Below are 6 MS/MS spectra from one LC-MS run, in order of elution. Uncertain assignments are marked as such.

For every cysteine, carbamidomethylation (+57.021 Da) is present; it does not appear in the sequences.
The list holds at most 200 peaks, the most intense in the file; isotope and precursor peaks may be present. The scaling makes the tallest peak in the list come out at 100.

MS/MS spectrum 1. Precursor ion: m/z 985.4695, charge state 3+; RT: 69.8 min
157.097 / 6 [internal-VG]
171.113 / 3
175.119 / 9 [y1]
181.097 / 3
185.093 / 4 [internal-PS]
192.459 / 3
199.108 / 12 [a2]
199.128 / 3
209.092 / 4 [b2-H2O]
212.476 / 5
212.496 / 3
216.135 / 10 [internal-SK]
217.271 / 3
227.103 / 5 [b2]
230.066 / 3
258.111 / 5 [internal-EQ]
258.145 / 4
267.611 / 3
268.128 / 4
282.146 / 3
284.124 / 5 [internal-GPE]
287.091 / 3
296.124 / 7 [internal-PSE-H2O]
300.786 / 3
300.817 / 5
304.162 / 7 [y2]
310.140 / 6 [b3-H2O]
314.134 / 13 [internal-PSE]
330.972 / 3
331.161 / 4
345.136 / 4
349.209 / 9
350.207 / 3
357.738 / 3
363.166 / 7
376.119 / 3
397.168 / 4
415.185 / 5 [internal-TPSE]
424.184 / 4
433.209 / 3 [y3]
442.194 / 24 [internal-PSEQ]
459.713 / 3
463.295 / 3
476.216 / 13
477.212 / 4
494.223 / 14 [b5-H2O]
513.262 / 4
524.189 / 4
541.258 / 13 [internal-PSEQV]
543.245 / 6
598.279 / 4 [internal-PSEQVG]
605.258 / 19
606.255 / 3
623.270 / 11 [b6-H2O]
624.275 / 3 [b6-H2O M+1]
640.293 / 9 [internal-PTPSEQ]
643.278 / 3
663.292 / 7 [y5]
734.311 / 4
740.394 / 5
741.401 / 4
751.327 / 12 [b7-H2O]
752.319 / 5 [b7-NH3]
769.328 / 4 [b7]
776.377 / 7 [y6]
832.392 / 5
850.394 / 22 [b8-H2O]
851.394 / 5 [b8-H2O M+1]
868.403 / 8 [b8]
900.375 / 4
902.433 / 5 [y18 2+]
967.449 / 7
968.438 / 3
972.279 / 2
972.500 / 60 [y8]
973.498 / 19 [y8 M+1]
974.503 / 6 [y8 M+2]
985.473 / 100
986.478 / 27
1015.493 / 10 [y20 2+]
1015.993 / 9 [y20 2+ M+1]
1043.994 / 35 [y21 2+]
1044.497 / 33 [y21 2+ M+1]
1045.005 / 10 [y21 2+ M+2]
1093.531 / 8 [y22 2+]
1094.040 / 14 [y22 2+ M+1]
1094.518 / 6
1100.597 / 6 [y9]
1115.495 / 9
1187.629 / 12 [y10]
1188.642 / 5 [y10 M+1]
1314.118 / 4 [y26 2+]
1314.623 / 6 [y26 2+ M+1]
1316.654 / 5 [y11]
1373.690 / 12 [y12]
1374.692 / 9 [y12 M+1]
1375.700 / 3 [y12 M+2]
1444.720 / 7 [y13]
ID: EPTPSEQVGPEGSGSAAGESKPVLTEEER - 99%
Bond coverage: 17 of 28 | Order not shown by the fragments: E1-P2, P4-Q7, P10-E11, G12-A16, P22-V23, T25-E26

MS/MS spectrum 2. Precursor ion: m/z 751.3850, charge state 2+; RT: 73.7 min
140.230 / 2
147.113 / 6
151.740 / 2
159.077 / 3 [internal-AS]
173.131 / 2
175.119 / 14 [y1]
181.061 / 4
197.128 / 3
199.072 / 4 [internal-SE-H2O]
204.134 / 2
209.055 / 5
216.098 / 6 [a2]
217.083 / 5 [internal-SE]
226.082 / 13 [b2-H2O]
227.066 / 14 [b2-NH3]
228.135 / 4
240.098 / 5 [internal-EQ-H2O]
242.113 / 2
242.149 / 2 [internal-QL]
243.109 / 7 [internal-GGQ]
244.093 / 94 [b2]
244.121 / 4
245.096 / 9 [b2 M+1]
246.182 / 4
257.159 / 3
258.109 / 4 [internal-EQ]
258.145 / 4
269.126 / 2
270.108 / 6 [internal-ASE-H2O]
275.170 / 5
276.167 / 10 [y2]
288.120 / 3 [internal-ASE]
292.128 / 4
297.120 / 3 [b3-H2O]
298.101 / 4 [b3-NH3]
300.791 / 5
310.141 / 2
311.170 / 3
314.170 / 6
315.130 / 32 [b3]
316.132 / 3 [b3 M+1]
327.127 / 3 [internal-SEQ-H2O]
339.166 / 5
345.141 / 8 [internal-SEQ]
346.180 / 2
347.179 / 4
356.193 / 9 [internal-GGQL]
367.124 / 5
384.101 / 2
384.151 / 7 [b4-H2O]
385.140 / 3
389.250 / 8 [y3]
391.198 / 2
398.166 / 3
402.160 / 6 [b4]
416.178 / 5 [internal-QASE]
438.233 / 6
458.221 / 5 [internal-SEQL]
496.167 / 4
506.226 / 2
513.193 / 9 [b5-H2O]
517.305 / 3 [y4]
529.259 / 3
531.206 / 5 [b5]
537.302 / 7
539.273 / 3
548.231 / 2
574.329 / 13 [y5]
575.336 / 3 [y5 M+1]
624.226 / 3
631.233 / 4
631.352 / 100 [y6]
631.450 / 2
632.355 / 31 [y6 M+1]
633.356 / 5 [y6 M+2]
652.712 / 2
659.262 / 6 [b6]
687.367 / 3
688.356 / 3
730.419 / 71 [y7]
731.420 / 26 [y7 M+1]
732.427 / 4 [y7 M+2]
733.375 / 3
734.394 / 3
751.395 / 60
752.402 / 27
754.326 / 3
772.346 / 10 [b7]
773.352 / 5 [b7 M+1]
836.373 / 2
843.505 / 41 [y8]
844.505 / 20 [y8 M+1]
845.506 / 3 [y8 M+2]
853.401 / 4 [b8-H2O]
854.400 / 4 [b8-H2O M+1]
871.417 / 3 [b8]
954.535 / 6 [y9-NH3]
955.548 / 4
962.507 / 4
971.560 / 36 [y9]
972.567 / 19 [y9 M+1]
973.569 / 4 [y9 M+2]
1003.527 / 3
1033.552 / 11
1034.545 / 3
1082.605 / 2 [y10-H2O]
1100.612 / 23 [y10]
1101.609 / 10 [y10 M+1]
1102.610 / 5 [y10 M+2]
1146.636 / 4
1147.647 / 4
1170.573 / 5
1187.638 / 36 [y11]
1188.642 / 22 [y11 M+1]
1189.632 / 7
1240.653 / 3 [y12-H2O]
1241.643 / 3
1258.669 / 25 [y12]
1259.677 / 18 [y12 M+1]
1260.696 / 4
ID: DQASEQLVGGQLTR - 99%
Bond coverage: 12 of 13 | Order not shown by the fragments: D1-Q2

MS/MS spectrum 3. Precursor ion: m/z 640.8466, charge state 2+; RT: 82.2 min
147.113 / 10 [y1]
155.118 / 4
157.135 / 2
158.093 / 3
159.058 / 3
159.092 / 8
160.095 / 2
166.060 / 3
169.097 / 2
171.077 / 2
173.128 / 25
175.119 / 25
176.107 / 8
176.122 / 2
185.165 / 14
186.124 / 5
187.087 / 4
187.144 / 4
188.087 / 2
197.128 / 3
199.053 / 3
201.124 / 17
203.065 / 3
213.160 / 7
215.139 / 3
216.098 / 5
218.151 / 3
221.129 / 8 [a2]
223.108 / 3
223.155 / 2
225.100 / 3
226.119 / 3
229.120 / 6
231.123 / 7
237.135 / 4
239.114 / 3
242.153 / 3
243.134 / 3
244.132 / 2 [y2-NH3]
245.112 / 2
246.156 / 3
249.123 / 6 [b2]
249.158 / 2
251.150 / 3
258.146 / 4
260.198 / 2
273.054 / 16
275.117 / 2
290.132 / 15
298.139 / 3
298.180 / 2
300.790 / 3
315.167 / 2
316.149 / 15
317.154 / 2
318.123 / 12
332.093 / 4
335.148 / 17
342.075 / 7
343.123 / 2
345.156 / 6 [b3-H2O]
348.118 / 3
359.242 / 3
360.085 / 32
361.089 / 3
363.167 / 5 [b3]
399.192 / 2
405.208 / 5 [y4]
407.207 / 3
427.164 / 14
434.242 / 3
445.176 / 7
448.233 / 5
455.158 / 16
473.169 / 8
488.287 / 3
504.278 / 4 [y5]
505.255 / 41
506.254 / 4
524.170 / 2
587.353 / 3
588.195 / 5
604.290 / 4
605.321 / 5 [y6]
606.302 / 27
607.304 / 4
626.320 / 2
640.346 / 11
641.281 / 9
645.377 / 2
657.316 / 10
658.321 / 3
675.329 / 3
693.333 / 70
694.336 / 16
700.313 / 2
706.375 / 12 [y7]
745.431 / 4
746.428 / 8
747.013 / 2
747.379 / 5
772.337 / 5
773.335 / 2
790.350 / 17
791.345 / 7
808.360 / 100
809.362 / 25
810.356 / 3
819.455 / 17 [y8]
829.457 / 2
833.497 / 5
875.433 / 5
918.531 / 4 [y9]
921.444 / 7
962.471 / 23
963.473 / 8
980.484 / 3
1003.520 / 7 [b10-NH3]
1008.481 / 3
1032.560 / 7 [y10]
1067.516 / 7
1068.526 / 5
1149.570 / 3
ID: FTNVLTTVGSNK - 90%
Bond coverage: 8 of 11 | Order not shown by the fragments: F1-T2, G9-N11

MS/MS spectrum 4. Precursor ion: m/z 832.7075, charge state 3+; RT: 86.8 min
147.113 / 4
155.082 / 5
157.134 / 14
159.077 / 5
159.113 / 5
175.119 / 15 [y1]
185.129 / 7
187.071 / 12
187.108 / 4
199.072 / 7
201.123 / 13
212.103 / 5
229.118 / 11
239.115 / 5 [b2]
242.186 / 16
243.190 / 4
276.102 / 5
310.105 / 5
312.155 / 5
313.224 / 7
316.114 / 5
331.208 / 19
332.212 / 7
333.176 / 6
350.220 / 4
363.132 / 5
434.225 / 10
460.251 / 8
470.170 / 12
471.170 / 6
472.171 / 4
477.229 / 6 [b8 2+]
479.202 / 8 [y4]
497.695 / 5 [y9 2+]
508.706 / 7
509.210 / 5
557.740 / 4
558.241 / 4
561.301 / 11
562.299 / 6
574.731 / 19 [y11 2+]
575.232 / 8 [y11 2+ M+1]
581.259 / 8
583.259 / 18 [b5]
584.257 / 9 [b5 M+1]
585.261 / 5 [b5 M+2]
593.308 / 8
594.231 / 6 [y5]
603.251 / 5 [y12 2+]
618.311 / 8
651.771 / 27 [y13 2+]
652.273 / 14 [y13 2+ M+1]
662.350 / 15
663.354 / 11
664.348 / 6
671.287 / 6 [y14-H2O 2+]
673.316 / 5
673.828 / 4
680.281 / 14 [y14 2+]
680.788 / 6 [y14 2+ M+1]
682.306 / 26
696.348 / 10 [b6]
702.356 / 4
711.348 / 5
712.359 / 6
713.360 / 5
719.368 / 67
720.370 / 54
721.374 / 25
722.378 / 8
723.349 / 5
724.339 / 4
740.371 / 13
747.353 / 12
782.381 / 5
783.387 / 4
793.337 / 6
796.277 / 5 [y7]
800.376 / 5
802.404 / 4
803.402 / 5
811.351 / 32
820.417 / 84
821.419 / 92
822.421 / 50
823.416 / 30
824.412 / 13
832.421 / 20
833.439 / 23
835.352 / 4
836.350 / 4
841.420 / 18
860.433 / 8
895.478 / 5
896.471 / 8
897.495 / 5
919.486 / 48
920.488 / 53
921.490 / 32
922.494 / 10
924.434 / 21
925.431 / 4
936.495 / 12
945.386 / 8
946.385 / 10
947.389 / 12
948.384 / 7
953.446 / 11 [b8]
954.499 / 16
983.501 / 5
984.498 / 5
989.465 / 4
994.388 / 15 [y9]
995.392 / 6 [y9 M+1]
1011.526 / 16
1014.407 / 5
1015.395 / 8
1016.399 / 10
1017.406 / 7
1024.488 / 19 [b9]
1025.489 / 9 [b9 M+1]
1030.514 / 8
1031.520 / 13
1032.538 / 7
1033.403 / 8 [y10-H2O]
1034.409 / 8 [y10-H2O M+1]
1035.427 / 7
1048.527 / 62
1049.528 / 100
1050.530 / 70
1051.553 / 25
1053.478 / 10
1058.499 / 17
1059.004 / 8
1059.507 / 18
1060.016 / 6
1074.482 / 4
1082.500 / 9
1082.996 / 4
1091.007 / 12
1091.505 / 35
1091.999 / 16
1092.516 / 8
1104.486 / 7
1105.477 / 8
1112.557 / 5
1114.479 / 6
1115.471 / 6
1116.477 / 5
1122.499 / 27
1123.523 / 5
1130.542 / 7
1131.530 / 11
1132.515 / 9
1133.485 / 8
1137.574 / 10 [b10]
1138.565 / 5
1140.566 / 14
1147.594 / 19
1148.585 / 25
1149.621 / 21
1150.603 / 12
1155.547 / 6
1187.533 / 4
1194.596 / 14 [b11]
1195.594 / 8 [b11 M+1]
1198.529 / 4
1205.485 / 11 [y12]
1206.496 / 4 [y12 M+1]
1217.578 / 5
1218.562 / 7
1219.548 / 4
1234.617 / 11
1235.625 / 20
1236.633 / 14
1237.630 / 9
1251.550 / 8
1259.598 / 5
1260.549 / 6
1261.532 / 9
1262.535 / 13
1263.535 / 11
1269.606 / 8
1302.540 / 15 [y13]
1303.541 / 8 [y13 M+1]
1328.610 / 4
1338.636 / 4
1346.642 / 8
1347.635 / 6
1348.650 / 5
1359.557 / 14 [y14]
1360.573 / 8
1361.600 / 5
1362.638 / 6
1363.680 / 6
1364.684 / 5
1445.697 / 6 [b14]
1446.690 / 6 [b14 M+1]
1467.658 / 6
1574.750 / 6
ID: THCLALQEALGPGPGPTSDDGCSR - 90%
Bond coverage: 15 of 23 | Order not shown by the fragments: T1-H2, C3-A5, Q7-E8, P16-T17, S18-D19, G21-S23

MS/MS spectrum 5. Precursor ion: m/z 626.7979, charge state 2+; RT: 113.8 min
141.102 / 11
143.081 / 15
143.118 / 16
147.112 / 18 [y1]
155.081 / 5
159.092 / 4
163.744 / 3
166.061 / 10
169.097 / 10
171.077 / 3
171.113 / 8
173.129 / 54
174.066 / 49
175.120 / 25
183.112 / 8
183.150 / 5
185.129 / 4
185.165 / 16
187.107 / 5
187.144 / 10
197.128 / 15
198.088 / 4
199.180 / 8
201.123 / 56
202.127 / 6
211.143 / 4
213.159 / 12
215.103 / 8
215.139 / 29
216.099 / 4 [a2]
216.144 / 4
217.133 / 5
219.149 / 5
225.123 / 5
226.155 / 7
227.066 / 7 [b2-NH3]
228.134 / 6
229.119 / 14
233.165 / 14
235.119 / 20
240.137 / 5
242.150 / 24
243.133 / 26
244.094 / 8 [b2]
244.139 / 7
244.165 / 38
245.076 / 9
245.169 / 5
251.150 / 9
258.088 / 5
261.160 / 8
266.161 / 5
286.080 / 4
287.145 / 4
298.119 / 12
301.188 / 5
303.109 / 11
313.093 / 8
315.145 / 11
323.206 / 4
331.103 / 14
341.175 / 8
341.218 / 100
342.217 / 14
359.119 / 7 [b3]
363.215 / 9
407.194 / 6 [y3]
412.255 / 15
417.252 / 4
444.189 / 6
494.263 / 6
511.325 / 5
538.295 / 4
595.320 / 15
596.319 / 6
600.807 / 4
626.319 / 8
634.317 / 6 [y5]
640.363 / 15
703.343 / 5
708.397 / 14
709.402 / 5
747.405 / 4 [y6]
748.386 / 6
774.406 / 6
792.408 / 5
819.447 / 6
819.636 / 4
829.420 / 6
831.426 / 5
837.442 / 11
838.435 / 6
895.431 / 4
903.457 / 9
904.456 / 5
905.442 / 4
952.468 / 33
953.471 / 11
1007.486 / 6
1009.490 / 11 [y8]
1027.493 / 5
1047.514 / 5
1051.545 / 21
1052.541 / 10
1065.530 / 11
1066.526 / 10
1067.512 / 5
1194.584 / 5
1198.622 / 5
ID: DQDFLNLMEK - 80%; or DENFLNLMEK - 10%
Another sequence also explains some of the peaks.

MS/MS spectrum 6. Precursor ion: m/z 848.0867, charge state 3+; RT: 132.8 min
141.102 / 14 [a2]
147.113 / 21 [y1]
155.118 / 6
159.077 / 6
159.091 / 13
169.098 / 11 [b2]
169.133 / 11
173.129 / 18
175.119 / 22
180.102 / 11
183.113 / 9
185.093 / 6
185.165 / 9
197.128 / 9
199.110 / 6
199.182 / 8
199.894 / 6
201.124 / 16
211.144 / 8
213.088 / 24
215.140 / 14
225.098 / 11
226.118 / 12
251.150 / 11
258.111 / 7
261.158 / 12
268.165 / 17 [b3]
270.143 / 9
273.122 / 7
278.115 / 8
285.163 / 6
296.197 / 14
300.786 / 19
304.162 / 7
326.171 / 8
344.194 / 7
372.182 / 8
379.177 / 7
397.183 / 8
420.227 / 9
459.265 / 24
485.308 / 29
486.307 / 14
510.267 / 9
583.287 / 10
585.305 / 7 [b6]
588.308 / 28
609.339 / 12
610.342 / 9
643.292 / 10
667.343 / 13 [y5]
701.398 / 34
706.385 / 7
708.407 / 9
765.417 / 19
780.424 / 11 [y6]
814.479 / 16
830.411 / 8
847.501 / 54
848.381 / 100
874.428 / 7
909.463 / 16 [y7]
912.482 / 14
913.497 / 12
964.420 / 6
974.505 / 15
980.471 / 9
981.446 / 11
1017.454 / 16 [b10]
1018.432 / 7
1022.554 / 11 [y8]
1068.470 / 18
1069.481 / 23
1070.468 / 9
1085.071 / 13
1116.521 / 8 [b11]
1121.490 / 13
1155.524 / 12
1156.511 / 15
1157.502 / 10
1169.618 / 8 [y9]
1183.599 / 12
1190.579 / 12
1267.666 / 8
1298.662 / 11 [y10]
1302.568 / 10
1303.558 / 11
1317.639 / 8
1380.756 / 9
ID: APVIM(+15.99)GSTEDVQEFLEIYNKDK - 99%
Bond coverage: 12 of 21 | Order not shown by the fragments: A1-P2, I4-G6, S7-D10, Y18-D21

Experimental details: The sample material stems from Rattus norvegicus. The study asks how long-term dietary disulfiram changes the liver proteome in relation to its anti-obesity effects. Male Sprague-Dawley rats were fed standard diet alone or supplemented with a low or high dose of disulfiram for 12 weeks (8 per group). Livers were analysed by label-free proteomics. Sample details: strain: Sprague-Dawley; material: liver; treatment: none (standard diet alone); dose: 0 mg/kg body weight; medium: standard diet; time: 12 weeks. Peptides were generated by digestion with trypsin. Instrument and fragmentation method: Q Exactive, HCD.